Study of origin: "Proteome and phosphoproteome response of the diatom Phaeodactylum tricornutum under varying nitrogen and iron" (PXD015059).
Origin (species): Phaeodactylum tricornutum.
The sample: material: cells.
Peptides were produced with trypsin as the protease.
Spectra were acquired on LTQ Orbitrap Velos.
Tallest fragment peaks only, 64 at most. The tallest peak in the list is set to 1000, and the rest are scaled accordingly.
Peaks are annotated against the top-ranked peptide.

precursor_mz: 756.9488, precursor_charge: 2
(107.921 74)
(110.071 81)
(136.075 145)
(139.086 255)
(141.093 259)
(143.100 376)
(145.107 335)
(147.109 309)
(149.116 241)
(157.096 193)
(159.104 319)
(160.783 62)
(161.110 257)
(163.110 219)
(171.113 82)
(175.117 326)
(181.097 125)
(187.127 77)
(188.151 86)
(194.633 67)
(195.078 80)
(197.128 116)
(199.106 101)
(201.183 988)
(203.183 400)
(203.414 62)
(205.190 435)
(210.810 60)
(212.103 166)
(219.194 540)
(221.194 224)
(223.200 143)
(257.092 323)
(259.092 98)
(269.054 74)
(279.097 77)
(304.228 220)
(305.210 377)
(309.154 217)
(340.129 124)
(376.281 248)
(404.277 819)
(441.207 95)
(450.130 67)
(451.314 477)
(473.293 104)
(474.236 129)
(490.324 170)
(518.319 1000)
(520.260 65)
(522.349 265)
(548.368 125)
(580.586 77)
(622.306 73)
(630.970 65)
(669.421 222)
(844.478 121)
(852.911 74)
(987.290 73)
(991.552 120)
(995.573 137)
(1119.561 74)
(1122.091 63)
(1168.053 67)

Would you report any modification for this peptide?
Yes - an iTRAQ 8-plex tag on the N-terminus and an iTRAQ 8-plex tag on K8.

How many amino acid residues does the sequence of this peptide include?
8 amino acid residues.

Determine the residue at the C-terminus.
K = lysine.

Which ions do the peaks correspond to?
[(451.314, "y(1) +K(itraq8)"), (522.349, "y(2) +A"), (669.421, "y(3) +F"), (995.573, "y(6) +PTQ"), (404.277, "b(1) +(itraq8)-V"), (518.319, "b(2) +N"), (844.478, "b(5) +PTQ"), (991.552, "b(6) +F"), (376.281, "a(1)"), (490.324, "a(2)"), (441.207, "int NPTQ"), (305.210, "tag ion")]

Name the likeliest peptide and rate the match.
{"(itraq8)-VNPTQFAK(itraq8)": 0.99}

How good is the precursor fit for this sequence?
Error in ppm: -6.0 (calculated m/z 756.9533).

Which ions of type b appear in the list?
b1, b2, b5 and b6.

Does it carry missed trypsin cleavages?
None present.